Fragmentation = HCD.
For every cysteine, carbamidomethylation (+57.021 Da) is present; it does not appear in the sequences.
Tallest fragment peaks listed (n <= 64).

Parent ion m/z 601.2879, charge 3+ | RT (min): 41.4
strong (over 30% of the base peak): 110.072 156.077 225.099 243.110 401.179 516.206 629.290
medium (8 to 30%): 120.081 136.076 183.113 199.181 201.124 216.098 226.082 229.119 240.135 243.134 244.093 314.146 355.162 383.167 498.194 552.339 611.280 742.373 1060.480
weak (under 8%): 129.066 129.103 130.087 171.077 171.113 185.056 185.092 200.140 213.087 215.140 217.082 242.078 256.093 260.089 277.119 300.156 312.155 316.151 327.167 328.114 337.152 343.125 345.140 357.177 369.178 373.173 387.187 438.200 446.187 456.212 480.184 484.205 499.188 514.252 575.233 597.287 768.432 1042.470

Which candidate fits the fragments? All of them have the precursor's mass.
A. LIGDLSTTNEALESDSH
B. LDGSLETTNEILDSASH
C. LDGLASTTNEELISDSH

The peptide is LDGSLETTNEILDSASH (B). b and y ions matched in the spectrum: 2 for A, 10 for B and 3 for C.

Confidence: 99%
Peak assignments: y1 156.077, y2 243.110, y3 314.146, y4 401.179, y5 516.206, y6 629.290, y7 742.373, b2 229.119, b4 373.173, b10 1060.480, y2-H2O 225.099, y4-H2O 383.167, y5-H2O 498.194, y6-H2O 611.280, b4-H2O 355.162, b6-H2O 597.287, b10-H2O 1042.470, a2 201.124, int LE-CO 215.140, int TN 216.098, int NE-H2O 226.082, int DGS-H2O 242.078, int LE 243.134, int NE 244.093, int DGS 260.089, int LDS 316.151, int TNE 345.140, int NEI 357.177, int GSLE 387.187, int ETTN 446.187, imm(H) 110.072